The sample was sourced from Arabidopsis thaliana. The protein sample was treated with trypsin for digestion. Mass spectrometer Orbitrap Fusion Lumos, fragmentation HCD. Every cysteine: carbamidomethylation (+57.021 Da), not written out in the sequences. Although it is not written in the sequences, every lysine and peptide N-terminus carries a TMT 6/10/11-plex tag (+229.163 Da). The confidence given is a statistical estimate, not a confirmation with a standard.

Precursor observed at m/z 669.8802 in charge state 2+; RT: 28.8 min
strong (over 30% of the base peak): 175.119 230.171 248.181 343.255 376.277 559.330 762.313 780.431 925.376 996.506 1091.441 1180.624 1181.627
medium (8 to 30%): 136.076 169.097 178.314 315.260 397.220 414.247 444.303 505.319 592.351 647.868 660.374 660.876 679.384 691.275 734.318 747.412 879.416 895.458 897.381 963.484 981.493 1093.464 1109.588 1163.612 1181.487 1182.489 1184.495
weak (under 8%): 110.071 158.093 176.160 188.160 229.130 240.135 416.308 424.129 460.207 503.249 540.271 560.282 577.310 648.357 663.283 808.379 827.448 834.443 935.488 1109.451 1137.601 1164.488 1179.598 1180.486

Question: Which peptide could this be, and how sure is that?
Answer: LTDTSSEK 0.99

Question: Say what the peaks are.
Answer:
  230.171 whole tag
  559.330 b3
  780.431 y5
  996.506 y7
  376.277 y1
  343.255 b1
  315.260 a1
  660.876 p-H2O 2+
  679.384 y4
  895.458 y6
  963.484 b7
  660.374 b4
  592.351 y3
  505.319 y2
  444.303 b2
  747.412 b5
  834.443 b6
  416.308 a2
  935.488 a7